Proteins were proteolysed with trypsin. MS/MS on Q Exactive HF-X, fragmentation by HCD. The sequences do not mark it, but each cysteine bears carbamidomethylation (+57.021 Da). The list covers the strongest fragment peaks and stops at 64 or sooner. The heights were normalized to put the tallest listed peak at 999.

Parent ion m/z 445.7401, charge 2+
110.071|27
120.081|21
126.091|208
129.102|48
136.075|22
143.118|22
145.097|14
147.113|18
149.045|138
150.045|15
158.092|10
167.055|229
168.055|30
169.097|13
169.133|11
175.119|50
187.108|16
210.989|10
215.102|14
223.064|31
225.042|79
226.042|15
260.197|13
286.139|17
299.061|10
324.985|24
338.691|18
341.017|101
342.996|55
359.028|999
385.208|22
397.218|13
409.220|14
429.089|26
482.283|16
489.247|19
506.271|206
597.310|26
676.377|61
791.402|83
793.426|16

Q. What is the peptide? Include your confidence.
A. VDK[+42.0106]PSFR 0.99

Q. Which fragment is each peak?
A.
| m/z | ion |
|---|---|
| 120.08 | F immonium |
| 126.09 | K(ac)-NH3 immonium |
| 143.12 | K(ac) immonium |
| 158.09 | y(1)-NH3 |
| 175.12 | y(1) |
| 187.11 | a(2) |
| 215.10 | b(2) |
| 338.69 | y(5)²⁺ |
| 385.21 | b(3) |
| 409.22 | y(3) |
| 489.25 | y(4)-NH3 |
| 506.27 | y(4) |
| 676.38 | y(5) |
| 791.40 | y(6) |

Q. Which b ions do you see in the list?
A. b2 and b3.

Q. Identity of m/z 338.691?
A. That's y(5)²⁺ at m/z 338.691, in other words the last 5 residues (KPSFR), charge 2+.